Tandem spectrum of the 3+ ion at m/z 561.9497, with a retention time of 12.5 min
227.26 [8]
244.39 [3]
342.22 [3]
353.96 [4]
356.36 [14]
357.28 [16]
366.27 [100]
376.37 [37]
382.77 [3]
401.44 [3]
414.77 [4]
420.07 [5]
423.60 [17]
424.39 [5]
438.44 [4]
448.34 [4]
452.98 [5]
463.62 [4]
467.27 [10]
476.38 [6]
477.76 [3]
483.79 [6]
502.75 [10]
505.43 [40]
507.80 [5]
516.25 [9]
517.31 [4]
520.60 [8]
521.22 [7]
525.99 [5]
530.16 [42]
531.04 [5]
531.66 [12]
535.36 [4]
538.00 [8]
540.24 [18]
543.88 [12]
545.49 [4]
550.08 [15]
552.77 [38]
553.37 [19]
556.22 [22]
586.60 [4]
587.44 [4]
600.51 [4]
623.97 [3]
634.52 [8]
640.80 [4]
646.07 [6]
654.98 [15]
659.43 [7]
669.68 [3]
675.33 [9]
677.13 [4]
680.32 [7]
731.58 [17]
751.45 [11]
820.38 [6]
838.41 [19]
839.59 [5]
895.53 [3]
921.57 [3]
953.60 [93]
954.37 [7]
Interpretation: TPPAANQASDPEEK(tmt) (high, 99%)
Elemental formula: C68[13C]4H115N18[15N]O27
Calculated monoisotopic mass: 1682.8314 Da
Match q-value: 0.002
Protein: Purkinje cell protein 4-like protein 1 (Pcp4l1, Q6W8Q3)
Measured neutral mass: 1682.827 Da
Order not fixed by the main ion series: T1-A4, N6-Q7
Peak assignments:
376.37  y(1)
505.43  y(2)
634.52  y(3)
731.58  y(4)
366.27  y(4)++
467.27  y(6)++
502.75  y(7)++
623.97  y(9)++
659.43  y(10)++
438.44  b(5)
680.32  b(7)
751.45  b(8)
838.41  b(9)
953.60  b(10)
525.99  b(11)++
654.98  b(13)++
535.36  b(6)-NH3
556.22  precursor-H2O+++
839.59  b(9) M+1

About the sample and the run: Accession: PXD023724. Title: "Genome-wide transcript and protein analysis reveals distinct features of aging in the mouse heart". Sample species: Mus musculus. Conditions of this sample: strain: Diversity Outbred; material: heart; mixed in run: 10 mice of ages 6, 12 and 18 months, both sexes. The sample was digested using trypsin. Fragmentation was carried out by CID, with Orbitrap Fusion as the instrument. Fragment tolerance: 0.5 m/z.